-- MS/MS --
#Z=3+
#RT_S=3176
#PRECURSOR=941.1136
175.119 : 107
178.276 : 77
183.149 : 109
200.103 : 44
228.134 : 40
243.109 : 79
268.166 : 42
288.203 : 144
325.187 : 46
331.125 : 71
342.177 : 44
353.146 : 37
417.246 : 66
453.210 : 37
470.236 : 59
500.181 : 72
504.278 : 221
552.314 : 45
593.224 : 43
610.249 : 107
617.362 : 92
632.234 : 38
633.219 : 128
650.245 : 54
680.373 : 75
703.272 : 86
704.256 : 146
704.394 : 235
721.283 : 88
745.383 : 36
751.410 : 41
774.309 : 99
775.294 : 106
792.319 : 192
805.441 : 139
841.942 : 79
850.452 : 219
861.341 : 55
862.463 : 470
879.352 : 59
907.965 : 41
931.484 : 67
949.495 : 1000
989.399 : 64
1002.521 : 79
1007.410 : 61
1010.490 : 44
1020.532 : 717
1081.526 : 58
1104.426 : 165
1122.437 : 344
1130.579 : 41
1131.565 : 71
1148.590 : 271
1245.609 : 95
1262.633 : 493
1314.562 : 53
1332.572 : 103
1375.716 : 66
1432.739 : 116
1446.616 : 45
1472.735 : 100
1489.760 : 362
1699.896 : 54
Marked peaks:
949.50 y9
1020.53 y10
1262.63 y12
862.46 y8
1489.76 y15
1122.44 b11
1148.59 y11
704.39 y6
504.28 y4
850.45 y17^2+
792.32 b8
1104.43 b11-H2O
704.26 b7-NH3
288.20 y2
805.44 y7
633.22 b6-NH3
1432.74 y14
175.12 y1
775.29 b8-NH3
1332.57 b13
1472.74 y15-NH3
774.31 b8-H2O
1245.61 y12-NH3
617.36 y5
721.28 b7
703.27 b7-H2O
841.94 y17-NH3^2+
243.11 internal NQ
1002.52 y10-H2O
331.13 internal SQD
1131.57 y11-NH3
931.48 y9-H2O
417.25 y3
1375.72 y13
989.40 b10-H2O
1007.41 b10
879.35 b9
861.34 b9-H2O
1699.90 y17
650.25 b6
1314.56 b13-H2O
325.19 internal PIGG
552.31 internal PIGGLN
1446.62 b15
342.18 internal GGLN
200.10 b2
268.17 internal PIG
1130.58 y11-H2O
907.97 y18^2+
228.13 internal LN
632.23 b6-H2O
745.38 y15^2+
Leading candidate: QASTM(ox)DAASQDPIGGLNQASGTSLSEIR
Confidence in the match: almost certain
Mods: oxidation on M5
Formula: C113H189N35O47S
Monoisotopic mass: 2820.3196 Da
Error: -0.2 ppm
Cleavages seen: 22 of 27
Protein match: Minichromosome maintenance protein 5 (MCM5, P29496)
Specificity: one end was not made by the enzyme

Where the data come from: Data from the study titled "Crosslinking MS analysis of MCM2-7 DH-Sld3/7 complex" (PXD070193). Taxon: Saccharomyces cerevisiae. Experimental condition: run type: fraction series; material: purified MCM2-7 double hexamer-Sld3/Sld7 protein complex; treatment: BS3 crosslinking; dose: 5 mM BS3; extract: tryptic peptides, size exclusion enriched crosslinked peptides; fraction: SEC fraction 8. Enzyme used for proteolysis: trypsin. The measurements were made on Orbitrap Fusion Lumos.